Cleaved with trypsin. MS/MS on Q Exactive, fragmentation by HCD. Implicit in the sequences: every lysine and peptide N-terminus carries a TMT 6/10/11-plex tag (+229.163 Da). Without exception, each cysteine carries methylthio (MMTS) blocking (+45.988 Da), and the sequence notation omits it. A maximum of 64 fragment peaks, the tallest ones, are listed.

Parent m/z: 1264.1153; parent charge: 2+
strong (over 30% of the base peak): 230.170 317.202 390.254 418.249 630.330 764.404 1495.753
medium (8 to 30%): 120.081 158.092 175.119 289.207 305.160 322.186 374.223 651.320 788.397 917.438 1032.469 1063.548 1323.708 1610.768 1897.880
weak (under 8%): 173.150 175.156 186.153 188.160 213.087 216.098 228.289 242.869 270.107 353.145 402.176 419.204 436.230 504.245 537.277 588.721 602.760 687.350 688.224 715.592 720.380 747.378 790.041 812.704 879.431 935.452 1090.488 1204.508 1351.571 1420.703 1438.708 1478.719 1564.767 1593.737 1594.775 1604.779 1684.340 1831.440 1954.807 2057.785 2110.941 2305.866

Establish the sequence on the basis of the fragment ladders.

From precursor m/z 1264.1153 and charge 2+, the neutral mass comes to 2526.216 Da.

y series (read from the C-terminus; start 19.018, water plus a proton):
y1 175.119: +156.101 = R
y2 322.186: +147.067 = F
y3 436.230: +114.044 = N
y4 537.277: +101.047 = T
y(n) 651.320: +114.043 = a mass that would fit N, or G + G
y(n) 764.404: +113.084 = L/I
y(n) 879.431: +115.027 = D
y(n) 1063.548: +184.117 = tentatively A + L/I, order unknown
y(n) 1323.708: +260.160 = tentatively F + L/I, order unknown
y(n) 1495.753: +172.045 = tentatively D + G, order unknown
y(n) 1610.768: +115.015 = a mass that would fit D
y(n) 1897.880: +287.112 = tentatively T + W, order unknown
Last y ion to whole peptide (MH+): 629.34 = an unread stretch

The b ions, taken from the N-terminus, build up from a proton (1.007):
b1 317.202: +316.195 = S with the terminal +229.16
b2 418.249: +101.047 = T
b4 630.330: +212.081 = tentatively D + P, order unknown
b5 687.350: +57.020 = G
b6 788.397: +101.047 = T
b7 917.438: +129.041 = E
b8 1032.469: +115.031 = a mass that would fit D
b10 1204.508: +172.039 = tentatively D + G, order unknown
b11 1351.571: +147.063 = F

Across the two ladders, b 1351.571 to the complement of y 1063.548: 113.11 = L/I

Putting the steps together: ST[gap 212.081]GTE[gap 115.031][gap 172.039]FL[gap 184.117]DL[gap 114.043]TNFR. This is not a full sequence. Each L may be isoleucine.

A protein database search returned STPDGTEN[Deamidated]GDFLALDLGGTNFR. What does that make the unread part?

Gap 212.081 -> PD (212.080)
Gap 115.031 -> N[Deamidated] (115.027)
Gap 172.039 -> GD (172.048)
Gap 184.117 -> AL (184.121)
Gap 114.043 -> GG (114.043)
Total: 2526.208 Da calculated, 2526.216 Da from the precursor.

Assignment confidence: 99%
Annotation:
immonium F: 120.081
y1-NH3: 158.092
y1: 175.119
int(PD): 213.087
int(TN): 216.098
intact tag: 230.170
int(PDG): 270.107
a1: 289.207
y2-NH3: 305.160
b1: 317.202
y2: 322.186
a2: 390.254
b2: 418.249
y3-NH3: 419.204
y3: 436.230
y4: 537.277
b4: 630.330
y6: 651.320
b5: 687.350
y7-NH3: 747.378
y7: 764.404
b6: 788.397
y8: 879.431
b7: 917.438
b8: 1032.469
y10: 1063.548
b10: 1204.508
y12: 1323.708
b11: 1351.571
y14-NH3: 1478.719
y14: 1495.753
y15: 1610.768
y18: 1897.880